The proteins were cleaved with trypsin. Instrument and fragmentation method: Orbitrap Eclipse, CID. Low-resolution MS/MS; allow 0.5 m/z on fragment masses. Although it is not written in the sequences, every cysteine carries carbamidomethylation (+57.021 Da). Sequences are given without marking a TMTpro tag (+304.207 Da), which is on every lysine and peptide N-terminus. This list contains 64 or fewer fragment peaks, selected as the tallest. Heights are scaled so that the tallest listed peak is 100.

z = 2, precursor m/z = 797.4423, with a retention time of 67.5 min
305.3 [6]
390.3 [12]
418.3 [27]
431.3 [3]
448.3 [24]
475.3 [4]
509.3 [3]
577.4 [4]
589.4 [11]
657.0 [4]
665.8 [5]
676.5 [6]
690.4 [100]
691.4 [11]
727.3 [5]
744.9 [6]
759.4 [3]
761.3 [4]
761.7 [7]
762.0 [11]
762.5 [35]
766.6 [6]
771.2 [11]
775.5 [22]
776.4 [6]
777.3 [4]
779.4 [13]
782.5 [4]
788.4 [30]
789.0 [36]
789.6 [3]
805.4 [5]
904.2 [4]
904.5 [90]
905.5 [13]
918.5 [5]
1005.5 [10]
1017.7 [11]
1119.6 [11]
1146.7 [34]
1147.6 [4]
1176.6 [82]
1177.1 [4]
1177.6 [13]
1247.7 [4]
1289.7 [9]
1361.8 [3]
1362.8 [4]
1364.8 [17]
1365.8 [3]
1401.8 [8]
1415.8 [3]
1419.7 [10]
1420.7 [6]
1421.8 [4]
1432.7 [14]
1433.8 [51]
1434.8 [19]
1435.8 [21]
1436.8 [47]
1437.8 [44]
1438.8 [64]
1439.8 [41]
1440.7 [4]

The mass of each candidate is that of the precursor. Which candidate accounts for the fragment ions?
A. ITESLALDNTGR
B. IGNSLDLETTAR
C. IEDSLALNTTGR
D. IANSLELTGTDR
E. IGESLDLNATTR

IGNSLDLETTAR (B). b and y ions matched to peaks: 5 for A, 18 for B, 4 for C, 7 for D and 8 for E.

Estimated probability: 99%
What each peak is:
mz,ion
390.3,a1
418.3,b1
431.3,y4-NH3
448.3,y4
475.3,b2
577.4,y5
589.4,b3
676.5,b4
690.4,y6
691.4,y6 13C
761.7,a5
788.4,p-H2O++
805.4,y7
904.5,b6
905.5,b6 13C
918.5,y8
1005.5,y9
1017.7,b7
1119.6,y10
1146.7,b8
1147.6,b8 13C
1176.6,y11
1247.7,b9
1401.8,b11-H2O
1419.7,b11
1420.7,b11 13C